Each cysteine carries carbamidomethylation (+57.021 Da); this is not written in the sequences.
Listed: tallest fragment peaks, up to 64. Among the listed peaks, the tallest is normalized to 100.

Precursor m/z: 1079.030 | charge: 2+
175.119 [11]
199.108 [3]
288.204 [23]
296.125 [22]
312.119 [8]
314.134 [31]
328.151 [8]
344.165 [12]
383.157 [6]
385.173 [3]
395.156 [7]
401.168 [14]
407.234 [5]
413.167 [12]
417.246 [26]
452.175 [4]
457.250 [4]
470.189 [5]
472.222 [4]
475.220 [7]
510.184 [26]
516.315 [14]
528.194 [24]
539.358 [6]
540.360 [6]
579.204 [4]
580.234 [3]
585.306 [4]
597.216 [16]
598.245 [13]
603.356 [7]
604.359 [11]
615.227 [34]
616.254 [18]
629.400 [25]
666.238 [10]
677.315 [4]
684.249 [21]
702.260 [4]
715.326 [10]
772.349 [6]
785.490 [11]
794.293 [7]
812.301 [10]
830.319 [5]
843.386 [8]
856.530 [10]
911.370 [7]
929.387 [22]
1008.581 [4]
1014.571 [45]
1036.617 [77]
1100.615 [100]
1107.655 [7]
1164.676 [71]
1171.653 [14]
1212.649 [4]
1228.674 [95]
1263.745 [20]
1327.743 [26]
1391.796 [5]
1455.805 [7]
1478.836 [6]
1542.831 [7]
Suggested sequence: (+27.99)-ADPTDSSQVGAPM(+15.99)AGVLVELR, probability 85%; or anything else, probability 15%
Modifications: formylation on the N-terminus and oxidation on M13 | Formula: C90H149N25O34S | Calculated monoisotopic mass: 2156.0419 Da | Share of listed intensity explained: 81% | Cleavages seen: 16 of 20 | Source protein: Pyruvate carboxylase (SMACR_05967, A0A8S8ZUM7) | Protein positions: 1074-1094 | Residues whose order the peaks leave open: A1-P3, P12-M13, G15-V16
Assigned peaks: 175.119 y1, 199.108 internal PT, 288.204 y2, 296.125 internal DPT-H2O, 312.119 b3, 314.134 internal DPT, 385.173 a4, 395.156 b4-H2O, 401.168 internal PTDS, 413.167 b4, 417.246 y3, 472.222 internal PM(+15.99)AGV, 510.184 b5-H2O, 516.315 y4, 528.194 b5, 585.306 internal PM(+15.99)AGVL, 597.216 b6-H2O, 615.227 b6, 616.254 internal PTDSSQ, 629.400 y5, 684.249 b7-H2O, 702.260 b7, 785.490 y7, 812.301 b8-H2O, 830.319 b8, 856.530 y8, 911.370 b9-H2O, 929.387 b9, 1036.617 y10-CH4SO, 1100.615 y10, 1107.655 y11-CH4SO, 1164.676 y12-CH4SO, 1171.653 y11, 1228.674 y12, 1263.745 y13-CH4SO, 1327.743 y13, 1391.796 y14-CH4SO, 1455.805 y14, 1478.836 y15-CH4SO, 1542.831 y15

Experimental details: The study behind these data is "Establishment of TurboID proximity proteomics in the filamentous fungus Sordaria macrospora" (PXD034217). The sample comes from Sordaria macrospora. Experimental condition: material: mycelium; medium: Sordaria Westergaard's medium with 50 nM biotin and 40 mg/L arginine; time: 4 days growth; treatment: biotin boost 10 µM, 30 min; extract: biotin affinity purification (Strep-Tactin). Proteins were subjected to digestion with trypsin. Spectra from Q Exactive HF. Charge deconvolution was applied to those fragments whose charge was readable.